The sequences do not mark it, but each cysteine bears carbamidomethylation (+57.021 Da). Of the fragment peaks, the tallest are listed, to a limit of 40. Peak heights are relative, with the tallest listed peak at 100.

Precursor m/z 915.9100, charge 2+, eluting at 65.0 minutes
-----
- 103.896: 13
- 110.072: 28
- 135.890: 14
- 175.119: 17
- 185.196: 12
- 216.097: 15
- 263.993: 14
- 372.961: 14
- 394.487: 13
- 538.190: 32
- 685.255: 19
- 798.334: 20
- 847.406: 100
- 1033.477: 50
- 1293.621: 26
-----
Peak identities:
110.072	immonium H
175.119	y1
538.190	b5
685.255	b6
798.334	b7
847.406	y8
1033.477	y9
1293.621	y11
First choice: [Formyl]-DEAGHFLWPGFGENAR
Reliability: 35%
Lower-ranked matches: none close
Precursor neutral mass: 1829.805 Da

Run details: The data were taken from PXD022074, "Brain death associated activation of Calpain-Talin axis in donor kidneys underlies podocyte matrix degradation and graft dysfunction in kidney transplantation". The sample analysed here came from Homo sapiens. Sample details: run type: fraction series; material: kidney cortex biopsy, pooled; fraction: gel slice 10. Proteins were digested with trypsin. Data were collected on Q Exactive HF.